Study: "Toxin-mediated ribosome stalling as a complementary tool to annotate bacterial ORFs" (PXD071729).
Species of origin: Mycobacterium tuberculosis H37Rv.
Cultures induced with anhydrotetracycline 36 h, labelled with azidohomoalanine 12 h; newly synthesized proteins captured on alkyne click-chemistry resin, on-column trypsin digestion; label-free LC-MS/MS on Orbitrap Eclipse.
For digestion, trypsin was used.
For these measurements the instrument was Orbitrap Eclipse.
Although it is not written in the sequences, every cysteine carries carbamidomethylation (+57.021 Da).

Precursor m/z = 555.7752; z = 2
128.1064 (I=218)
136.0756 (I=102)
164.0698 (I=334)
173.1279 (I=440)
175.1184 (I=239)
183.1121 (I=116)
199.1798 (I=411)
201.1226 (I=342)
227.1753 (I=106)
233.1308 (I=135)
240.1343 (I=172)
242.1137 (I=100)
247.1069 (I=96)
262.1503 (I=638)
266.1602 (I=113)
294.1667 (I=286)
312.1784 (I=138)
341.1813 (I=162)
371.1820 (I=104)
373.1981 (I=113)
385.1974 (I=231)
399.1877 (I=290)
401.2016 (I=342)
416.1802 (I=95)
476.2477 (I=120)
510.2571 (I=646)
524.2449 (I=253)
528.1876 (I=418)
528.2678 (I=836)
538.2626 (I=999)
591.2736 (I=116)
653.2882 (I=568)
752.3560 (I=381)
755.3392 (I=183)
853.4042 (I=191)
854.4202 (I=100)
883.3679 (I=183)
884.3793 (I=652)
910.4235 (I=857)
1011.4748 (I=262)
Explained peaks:
y1 175.12
y2 262.15
y4 524.24
y5 653.29
y6 752.36
y7 853.40
y8 910.42
y9 1011.47
b2 201.12
b2-H2O 183.11
b3-H2O 240.13
b4-H2O 341.18
a2 173.13
Putative IDs: {"VTGTVEFDSR": "99%"}
PTMs: none | Elemental formula: C47H75N13O18 | Mass error: +0.5 ppm | Backbone bonds with an ion: 8 of 9 | Source protein: UDP-N-acetylmuramoyl-tripeptide--D-alanyl-D-alanine ligase (murF, P9WJL1) | Organism: Mycobacterium tuberculosis | Neutral mass: 1109.536 Da | Residues the ladder does not order: F7-D8